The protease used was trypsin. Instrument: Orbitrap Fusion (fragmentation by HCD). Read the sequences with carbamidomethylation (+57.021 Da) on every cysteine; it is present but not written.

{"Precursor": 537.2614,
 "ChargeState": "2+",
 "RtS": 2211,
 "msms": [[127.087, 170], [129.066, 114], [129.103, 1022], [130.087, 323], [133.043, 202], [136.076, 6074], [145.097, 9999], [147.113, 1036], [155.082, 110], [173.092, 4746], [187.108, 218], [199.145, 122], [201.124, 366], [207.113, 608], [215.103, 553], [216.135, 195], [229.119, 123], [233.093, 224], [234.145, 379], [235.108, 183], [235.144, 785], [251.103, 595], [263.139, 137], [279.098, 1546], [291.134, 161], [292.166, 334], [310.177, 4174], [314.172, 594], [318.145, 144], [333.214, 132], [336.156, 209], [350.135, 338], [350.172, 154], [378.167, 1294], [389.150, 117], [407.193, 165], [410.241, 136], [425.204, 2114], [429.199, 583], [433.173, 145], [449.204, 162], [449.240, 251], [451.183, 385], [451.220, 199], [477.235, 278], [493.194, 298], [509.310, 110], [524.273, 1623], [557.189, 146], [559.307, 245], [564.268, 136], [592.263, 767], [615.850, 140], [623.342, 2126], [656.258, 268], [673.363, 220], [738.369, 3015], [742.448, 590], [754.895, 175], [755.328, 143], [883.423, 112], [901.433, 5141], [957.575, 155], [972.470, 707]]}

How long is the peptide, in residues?
9 residues in total.

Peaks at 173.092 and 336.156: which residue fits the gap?
Gap 163.064: tyrosine (Y), residue mass 163.063.

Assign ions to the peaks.
145.10 a2
136.08 imm Y
901.43 y7
173.09 b2
310.18 y2
738.37 y6
623.34 y5
425.20 y3
524.27 y4
279.10 int. YD
378.17 int. YDV
147.11 y1
129.10 y1-H2O
972.47 y8
207.11 int. AY-CO
251.10 int. YD-CO
314.17 int. DVV
429.20 int. DVVD
215.10 int. DV
451.18 b4
350.14 int. AYD
292.17 y2-H2O
130.09 y1-NH3
477.24 int. YDVV
187.11 int. DV-CO
336.16 b3
451.22 y7^2
235.11 int. AY
407.19 y3-H2O
449.20 int. AYDV
433.17 b4-H2O
318.15 b3-H2O
199.15 int. VV
883.42 y7-H2O
155.08 b2-H2O

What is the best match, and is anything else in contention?
TAYDVVDYK (0.99)